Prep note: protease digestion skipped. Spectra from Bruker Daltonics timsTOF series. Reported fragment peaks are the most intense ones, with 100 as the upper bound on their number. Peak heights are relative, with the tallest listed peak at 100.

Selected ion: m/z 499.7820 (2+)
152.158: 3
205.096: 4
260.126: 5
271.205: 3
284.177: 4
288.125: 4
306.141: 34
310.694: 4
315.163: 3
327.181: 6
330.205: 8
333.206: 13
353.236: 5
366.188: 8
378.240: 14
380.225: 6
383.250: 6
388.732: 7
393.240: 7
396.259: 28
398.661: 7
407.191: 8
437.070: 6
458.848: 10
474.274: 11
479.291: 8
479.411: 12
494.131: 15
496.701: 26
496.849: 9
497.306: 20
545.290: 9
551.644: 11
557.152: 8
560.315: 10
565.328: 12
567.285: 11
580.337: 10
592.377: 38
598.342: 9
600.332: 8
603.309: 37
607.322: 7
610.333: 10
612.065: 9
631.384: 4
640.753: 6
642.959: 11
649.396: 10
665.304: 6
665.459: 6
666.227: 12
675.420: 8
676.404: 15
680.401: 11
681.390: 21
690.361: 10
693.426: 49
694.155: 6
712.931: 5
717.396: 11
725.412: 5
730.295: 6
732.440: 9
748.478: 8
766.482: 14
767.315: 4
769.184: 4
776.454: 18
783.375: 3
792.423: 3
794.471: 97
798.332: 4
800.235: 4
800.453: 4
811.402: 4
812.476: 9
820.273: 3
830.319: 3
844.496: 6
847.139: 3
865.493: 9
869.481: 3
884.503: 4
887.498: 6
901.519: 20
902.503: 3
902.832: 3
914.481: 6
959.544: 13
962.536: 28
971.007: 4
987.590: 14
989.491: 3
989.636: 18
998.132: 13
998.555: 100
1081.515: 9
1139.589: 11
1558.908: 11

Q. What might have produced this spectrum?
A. PGKLPVTTW
Estimated confidence: firm, 99%
Alternatives: none found

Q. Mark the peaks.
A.
mz,ion
205.096,y1
306.141,y2
407.191,y3
603.309,y5
844.496,y7
901.519,y8
396.259,b4
592.377,b6
693.426,b7
794.471,b8
675.420,b7-H2O
676.404,b7-NH3
776.454,b8-H2O
388.732,b8-H2O++
766.482,a8
998.555,p